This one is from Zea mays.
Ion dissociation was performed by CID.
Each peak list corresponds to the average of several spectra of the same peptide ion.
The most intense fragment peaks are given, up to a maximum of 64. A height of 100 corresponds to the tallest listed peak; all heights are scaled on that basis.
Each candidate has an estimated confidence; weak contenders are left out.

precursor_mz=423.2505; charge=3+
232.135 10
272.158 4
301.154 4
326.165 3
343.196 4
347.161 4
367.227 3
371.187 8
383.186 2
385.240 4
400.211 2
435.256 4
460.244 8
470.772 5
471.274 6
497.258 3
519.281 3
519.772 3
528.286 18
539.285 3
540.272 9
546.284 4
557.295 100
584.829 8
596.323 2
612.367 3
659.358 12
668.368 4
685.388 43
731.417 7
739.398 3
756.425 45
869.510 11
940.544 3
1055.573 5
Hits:
  VIN(deam)ALAKPIDGR, near certain, 99%
Modifications: deamidation on N3 | Formula: C56H98N16O17 | Share of listed intensity explained: 86% | From protein: ATP synthase subunit alpha, chloroplastic (atpA, P05022) | Protein's organism: Zea mays | Residues whose order the peaks leave open: G11-R12
Fragment assignments:
557.295 y5
756.425 y7
685.388 y6
528.286 y10(2+)
869.510 y8
232.135 y2
540.272 y5-NH3
584.829 y11(2+)
460.244 y4
371.187 int. N(deam)ALA
471.274 y9(2+) isotope
470.772 y9(2+)
1055.573 y10
347.161 y3
435.256 y8(2+)
668.368 y6-NH3
343.196 y6(2+)
739.398 y7-NH3
326.165 int. PID
519.772 y10-NH3(2+)
940.544 y9
539.285 y5-H2O
519.281 y10-H2O(2+)
383.186 int. PIDG